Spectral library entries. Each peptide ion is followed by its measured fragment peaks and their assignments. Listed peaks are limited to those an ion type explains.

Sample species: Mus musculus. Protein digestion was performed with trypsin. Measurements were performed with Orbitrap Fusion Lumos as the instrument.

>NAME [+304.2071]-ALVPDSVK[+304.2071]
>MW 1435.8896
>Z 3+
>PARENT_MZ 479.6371
* 185.092 / 11.5 internal-PD-CO
* 203.066 / 3.7 internal-DS
* 213.087 / 22.7 internal-PD
* 282.109 / 14.9 internal-PDS-H2O
* 300.119 / 12.7 internal-PDS
* 305.214 / 13.1 intact tag
* 348.256 / 9.7 a1
* 376.251 / 69.0 b1
* 451.319 / 73.9 y1
* 461.340 / 13.0 a2
* 489.335 / 100.0 b2
* 550.387 / 12.7 y2
* 560.408 / 12.0 a3
* 588.403 / 52.1 b3
* 619.409 / 1.3 y3-H2O
* 637.419 / 19.5 y3
* 734.435 / 3.7 y4-H2O
* 752.445 / 15.5 y4
* 800.481 / 4.1 b5
* 831.488 / 2.6 y5-H2O
* 849.498 / 5.7 y5
* 869.502 / 2.6 b6-H2O
Certainty: high

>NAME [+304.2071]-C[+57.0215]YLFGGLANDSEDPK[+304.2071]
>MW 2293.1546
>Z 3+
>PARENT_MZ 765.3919
* 120.080 / 23.2 F immonium
* 136.075 / 23.6 Y immonium
* 143.117 / 4.1 internal-GL-CO
* 158.092 / 4.3 internal-AN-CO
* 171.112 / 3.4 internal-GL
* 185.091 / 4.3 internal-DP-CO
* 186.087 / 4.3 internal-AN
* 213.086 / 3.8 internal-DP
* 228.134 / 3.2 internal-GGL
* 230.076 / 9.1 internal-ND
* 262.118 / 6.3 internal-FGG
* 274.689 / 7.4 y2^2+
* 305.214 / 44.6 intact tag
* 437.248 / 3.9 a1
* 451.319 / 65.4 y1
* 465.244 / 23.6 b1
* 548.372 / 100.0 y2
* 600.313 / 7.5 a2
* 628.307 / 37.3 b2
* 663.398 / 7.2 y3
* 713.396 / 10.7 a3
* 741.391 / 56.6 b3
* 860.464 / 3.7 a4
* 879.472 / 3.9 y5
* 888.457 / 12.6 b4
* 945.482 / 5.1 b5
* 1002.501 / 54.5 b6
* 1115.584 / 5.6 b7
Certainty: high

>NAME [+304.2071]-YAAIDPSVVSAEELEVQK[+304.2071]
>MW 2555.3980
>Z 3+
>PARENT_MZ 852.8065
* 136.075 / 4.3 Y immonium
* 159.076 / 3.8 internal-SA
* 167.081 / 9.3 internal-PS-H2O
* 173.092 / 5.4 internal-AE-CO
* 185.092 / 4.1 internal-PS
* 201.086 / 5.4 internal-AE
* 213.087 / 2.6 internal-DP
* 229.118 / 3.8 internal-ID
* 241.081 / 3.7 internal-EE-H2O
* 243.133 / 3.6 internal-EL
* 259.092 / 5.6 internal-EE
* 266.149 / 6.7 internal-PSV-H2O
* 282.108 / 9.3 internal-DPS-H2O
* 284.160 / 3.0 internal-PSV
* 288.118 / 3.6 internal-SAE
* 300.118 / 2.5 internal-DPS
* 305.214 / 17.9 intact tag
* 372.174 / 2.4 internal-EEL
* 417.161 / 3.3 internal-SAEE
* 440.281 / 2.8 a1
* 451.319 / 51.9 y1
* 468.277 / 12.2 b1
* 539.314 / 12.3 b2
* 561.365 / 3.7 y2-H2O
* 562.351 / 11.7 y2-NH3
* 579.377 / 20.8 y2
* 610.351 / 35.5 b3
* 678.446 / 14.8 y3
* 723.434 / 39.4 b4
* 807.487 / 9.6 y4
* 838.461 / 100.0 b5
* 920.572 / 4.7 y5
* 935.512 / 3.7 b6
* 994.550 / 3.3 a7
* 1004.535 / 37.7 b7-H2O
* 1022.545 / 19.4 b7
* 1103.603 / 16.2 b8-H2O
* 1121.613 / 10.6 b8
* 1220.678 / 8.0 b9
Certainty: high

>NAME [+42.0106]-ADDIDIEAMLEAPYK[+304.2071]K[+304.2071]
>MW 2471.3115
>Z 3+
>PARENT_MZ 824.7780
* 114.055 / 7.4 b1
* 136.075 / 24.2 Y immonium
* 201.086 / 9.0 a2
* 229.081 / 13.6 b2
* 298.139 / 7.2 internal-EAP
* 305.214 / 46.0 intact tag
* 316.113 / 6.7 a3
* 344.108 / 41.6 b3
* 344.144 / 12.4 internal-DDI
* 358.160 / 6.6 internal-DIE
* 429.197 / 24.2 a4
* 451.319 / 100.0 y1
* 457.192 / 43.1 b4
* 459.171 / 21.1 internal-DDID
* 572.219 / 24.6 b5
* 607.890 / 17.4 y5^2+
* 657.307 / 4.8 a6
* 672.412 / 5.9 y6^2+
* 685.302 / 11.0 b6
* 693.425 / 5.0 internal-PYK[+304.2071]
* 728.952 / 5.3 y7^2+
* 794.473 / 5.6 y8^2+
* 814.344 / 11.0 b7
* 1143.736 / 44.5 y4
* 1658.975 / 7.1 y9
Certainty: high

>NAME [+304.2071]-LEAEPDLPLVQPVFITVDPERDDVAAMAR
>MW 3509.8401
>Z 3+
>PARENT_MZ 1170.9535
* 120.081 / 2.1 F immonium
* 158.092 / 2.7 y1-NH3
* 169.133 / 3.5 internal-PV-CO
* 175.119 / 14.8 y1
* 183.149 / 9.7 internal-LP-CO
* 197.128 / 5.1 internal-PV
* 199.107 / 2.2 internal-EP-CO
* 209.092 / 1.9 internal-EP-H2O
* 211.144 / 15.8 internal-LP
* 213.087 / 11.6 internal-PD
* 227.102 / 1.6 internal-EP
* 228.134 / 2.5 internal-VQ
* 229.129 / 2.9 y2-NH3
* 242.149 / 1.9 internal-VAA
* 246.156 / 2.5 y2
* 305.214 / 11.3 intact tag
* 310.212 / 8.6 internal-PLV
* 324.228 / 2.9 internal-LPL
* 325.187 / 2.2 internal-VQP
* 326.171 / 9.6 internal-PDL
* 344.196 / 8.1 internal-PVF
* 383.203 / 2.0 internal-PER
* 390.303 / 10.0 a1
* 418.298 / 16.9 b1
* 423.223 / 4.1 internal-PDLP
* 438.271 / 8.2 internal-PLVQ
* 448.233 / 3.1 y4
* 498.230 / 4.5 internal-DPER
* 519.270 / 5.2 y5
* 519.346 / 3.9 a2
* 536.308 / 4.4 internal-PDLPL
* 547.340 / 21.2 b2
* 590.382 / 3.8 a3
* 613.257 / 12.3 internal-PERDD
* 618.338 / 36.1 y6
* 618.378 / 18.2 b3
* 635.375 / 2.0 internal-PDLPLV
* 712.325 / 1.9 internal-PERDDV
* 716.339 / 2.5 y7-NH3
* 719.425 / 7.2 a4
* 733.365 / 22.9 y7
* 747.420 / 37.2 b4
* 831.368 / 3.1 y8-NH3
* 848.392 / 9.6 y8
* 941.487 / 1.6 b6-H2O
* 959.499 / 30.9 b6
* 987.466 / 3.7 y9-NH3
* 1004.492 / 7.8 y9
* 1054.574 / 1.5 b7-H2O
* 1072.583 / 17.3 b7
* 1116.510 / 2.4 y10-NH3
* 1212.577 / 3.1 y11-H2O
* 1213.562 / 40.9 y11-NH3
* 1230.587 / 100.0 y11
* 1282.717 / 2.2 b9
* 1328.591 / 3.1 y12-NH3
* 2439.265 / 9.6 y22
* 2535.323 / 1.5 y23-NH3
* 2552.347 / 19.2 y23
Certainty: high